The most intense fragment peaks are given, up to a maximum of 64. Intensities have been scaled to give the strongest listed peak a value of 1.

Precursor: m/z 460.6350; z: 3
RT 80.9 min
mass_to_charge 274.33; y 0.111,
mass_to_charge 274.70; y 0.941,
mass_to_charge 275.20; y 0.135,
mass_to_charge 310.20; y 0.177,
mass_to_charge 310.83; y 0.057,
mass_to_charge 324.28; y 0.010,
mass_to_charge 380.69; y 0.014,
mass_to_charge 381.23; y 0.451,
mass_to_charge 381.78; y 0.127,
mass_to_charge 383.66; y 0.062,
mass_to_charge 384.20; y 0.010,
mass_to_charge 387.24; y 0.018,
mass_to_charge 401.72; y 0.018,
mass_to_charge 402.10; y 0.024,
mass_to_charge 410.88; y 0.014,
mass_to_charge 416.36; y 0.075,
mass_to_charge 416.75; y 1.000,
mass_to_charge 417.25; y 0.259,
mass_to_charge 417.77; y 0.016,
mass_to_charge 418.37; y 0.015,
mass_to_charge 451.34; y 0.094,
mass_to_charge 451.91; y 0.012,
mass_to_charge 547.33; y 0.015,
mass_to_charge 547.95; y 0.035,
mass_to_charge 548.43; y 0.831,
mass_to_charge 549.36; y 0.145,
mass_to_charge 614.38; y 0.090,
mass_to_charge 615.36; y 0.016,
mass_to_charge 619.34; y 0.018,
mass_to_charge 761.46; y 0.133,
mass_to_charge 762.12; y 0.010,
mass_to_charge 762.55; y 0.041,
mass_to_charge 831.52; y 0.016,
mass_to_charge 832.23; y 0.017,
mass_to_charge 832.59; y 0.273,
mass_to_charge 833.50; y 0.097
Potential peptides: {"(+304.21)-LPVFAPK(+304.21)": "99%"}
Chemical formula: C55[13C]14H112N10[15N]4O14
Precursor mass error: -0.1 ppm
Explained intensity: 80%
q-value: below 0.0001
Protein: Lipoprotein (KY5_4690c, A0A291QDR2)
Protein's organism: Streptomyces formicae
Observed mass: 1378.883 Da
Peaks accounted for:
mass_to_charge 274.33; y 0.111; ann unassigned,
mass_to_charge 274.70; y 0.941; ann y2²⁺,
mass_to_charge 275.20; y 0.135; ann unassigned,
mass_to_charge 310.20; y 0.177; ann y3²⁺,
mass_to_charge 310.83; y 0.057; ann unassigned,
mass_to_charge 324.28; y 0.010; ann unassigned,
mass_to_charge 380.69; y 0.014; ann unassigned,
mass_to_charge 381.23; y 0.451; ann b4²⁺,
mass_to_charge 381.78; y 0.127; ann unassigned,
mass_to_charge 383.66; y 0.062; ann y4²⁺,
mass_to_charge 384.20; y 0.010; ann unassigned,
mass_to_charge 387.24; y 0.018; ann unassigned,
mass_to_charge 401.72; y 0.018; ann unassigned,
mass_to_charge 402.10; y 0.024; ann unassigned,
mass_to_charge 410.88; y 0.014; ann unassigned,
mass_to_charge 416.36; y 0.075; ann unassigned,
mass_to_charge 416.75; y 1.000; ann b5²⁺,
mass_to_charge 417.25; y 0.259; ann unassigned,
mass_to_charge 417.77; y 0.016; ann unassigned,
mass_to_charge 418.37; y 0.015; ann unassigned,
mass_to_charge 451.34; y 0.094; ann y1,
mass_to_charge 451.91; y 0.012; ann unassigned,
mass_to_charge 547.33; y 0.015; ann unassigned,
mass_to_charge 547.95; y 0.035; ann unassigned,
mass_to_charge 548.43; y 0.831; ann y2,
mass_to_charge 549.36; y 0.145; ann y2 13C,
mass_to_charge 614.38; y 0.090; ann b3,
mass_to_charge 615.36; y 0.016; ann b3 13C,
mass_to_charge 619.34; y 0.018; ann unassigned,
mass_to_charge 761.46; y 0.133; ann b4,
mass_to_charge 762.12; y 0.010; ann unassigned,
mass_to_charge 762.55; y 0.041; ann unassigned,
mass_to_charge 831.52; y 0.016; ann unassigned,
mass_to_charge 832.23; y 0.017; ann unassigned,
mass_to_charge 832.59; y 0.273; ann b5,
mass_to_charge 833.50; y 0.097; ann b5 13C

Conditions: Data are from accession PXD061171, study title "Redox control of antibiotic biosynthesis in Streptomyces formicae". The sample was prepared from Streptomyces formicae. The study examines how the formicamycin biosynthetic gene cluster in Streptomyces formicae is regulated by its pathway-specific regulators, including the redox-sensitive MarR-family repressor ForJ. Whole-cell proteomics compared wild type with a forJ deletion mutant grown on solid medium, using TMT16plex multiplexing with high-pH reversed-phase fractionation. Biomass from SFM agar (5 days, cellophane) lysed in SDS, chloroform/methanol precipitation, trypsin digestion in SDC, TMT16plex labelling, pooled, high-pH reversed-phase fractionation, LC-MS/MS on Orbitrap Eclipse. The sample: material: whole-cell biomass; medium: SFM agar; time: 5 days growth. Cleavage enzyme: trypsin. Note that the data were acquired on Orbitrap Eclipse with CID fragmentation. Fragments were measured at unit resolution, so match them within 0.5 m/z.